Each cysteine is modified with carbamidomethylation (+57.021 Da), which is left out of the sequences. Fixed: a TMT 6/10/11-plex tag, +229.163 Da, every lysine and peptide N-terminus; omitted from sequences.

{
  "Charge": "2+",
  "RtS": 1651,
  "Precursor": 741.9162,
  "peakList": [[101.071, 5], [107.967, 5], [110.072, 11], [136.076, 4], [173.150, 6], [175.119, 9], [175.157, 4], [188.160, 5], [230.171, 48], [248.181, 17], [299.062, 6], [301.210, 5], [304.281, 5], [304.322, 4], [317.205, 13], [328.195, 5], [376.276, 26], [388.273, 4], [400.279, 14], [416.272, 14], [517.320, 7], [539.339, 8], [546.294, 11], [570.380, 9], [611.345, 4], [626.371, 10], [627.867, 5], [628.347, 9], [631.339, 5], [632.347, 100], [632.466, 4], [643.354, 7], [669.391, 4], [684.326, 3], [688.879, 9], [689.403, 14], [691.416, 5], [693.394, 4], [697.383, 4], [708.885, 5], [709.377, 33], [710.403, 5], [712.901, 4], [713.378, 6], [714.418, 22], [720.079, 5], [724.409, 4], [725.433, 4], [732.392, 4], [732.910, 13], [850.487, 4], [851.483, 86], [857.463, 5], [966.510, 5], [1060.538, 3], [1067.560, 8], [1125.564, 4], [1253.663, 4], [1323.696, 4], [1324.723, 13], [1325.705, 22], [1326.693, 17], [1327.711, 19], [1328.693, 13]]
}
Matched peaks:
| m/z | ion |
|---|---|
| 376.276 | y1 |
| 539.339 | y2 |
| 626.371 | y3 |
| 851.483 | y5 |
| 966.510 | y6 |
| 1067.560 | y7 |
| 317.205 | b1 |
| 416.272 | b2 |
| 517.320 | b3 |
| 632.347 | b4 |
| 857.463 | b6 |
| 388.273 | a2 |
| 732.910 | p-H2O²⁺ |
| 101.071 | imm(Q) |
| 136.076 | imm(Y) |
| 230.171 | cleaved tag |
Peptide call: SVTDPQSYK
Probability correct: 99%
Modifications: only the fixed ones; Formula: C60[13C]8H109N13[15N]2O21; Bonds covered: 7 of 8; Protein match: Mitochondrial 2-oxodicarboxylate carrier (Slc25a21, Q99JD3); Species: Rattus norvegicus; Precursor neutral mass: 1481.818 Da; Residues the ladder does not order: P5-Q6

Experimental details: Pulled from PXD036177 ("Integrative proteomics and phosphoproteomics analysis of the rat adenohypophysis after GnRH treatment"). The biological source of the sample is Rattus norvegicus. Recorded for this sample: material: adenohypophysis; multiplexed conditions: negative control and GnRH (gonadorelin) treated. Protein cleavage by trypsin. Fragment spectra were generated by HCD and measured on Q Exactive HF.